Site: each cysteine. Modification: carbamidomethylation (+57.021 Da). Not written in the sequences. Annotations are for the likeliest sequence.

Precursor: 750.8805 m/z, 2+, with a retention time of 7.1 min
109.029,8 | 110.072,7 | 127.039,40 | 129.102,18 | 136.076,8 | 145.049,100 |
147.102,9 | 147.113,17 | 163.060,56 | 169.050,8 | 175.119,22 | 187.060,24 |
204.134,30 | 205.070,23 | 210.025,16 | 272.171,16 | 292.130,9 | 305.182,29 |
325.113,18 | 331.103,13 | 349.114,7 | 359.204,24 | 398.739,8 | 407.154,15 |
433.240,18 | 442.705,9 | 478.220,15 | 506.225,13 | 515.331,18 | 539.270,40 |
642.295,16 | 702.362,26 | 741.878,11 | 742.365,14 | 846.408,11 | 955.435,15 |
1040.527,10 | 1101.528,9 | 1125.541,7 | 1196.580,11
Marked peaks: y2 at 204.134 | y3 at 305.182 | y1-H2O at 129.102 | y5 at 433.240 | y1 at 147.113 | b8 at 642.295 | b13 at 955.435 | b13^2+ at 478.220 | p-NH3^2+ at 742.365 | p-H2O^2+ at 741.878 | b16 at 1196.580 | b12^2+ at 442.705 | b15 at 1125.541
ID: RGGAGGADAGGGALGATGK, probability 90%
Elemental formula: C59H101N23O23; Calculated monoisotopic mass: 1499.7441 Da; From protein: Uncharacterized protein (CHLRE_12g522150v5, A0A2K3D452); Species: Chlamydomonas reinhardtii

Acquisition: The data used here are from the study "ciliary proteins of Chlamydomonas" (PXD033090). Taxon: Chlamydomonas reinhardtii. Experimental condition: strain: 21gr (CC-1690, mt+); genotype: wild type; material: cilia. Enzyme: trypsin. Mass spectrometer: Q Exactive HF. Fragmentation method: HCD.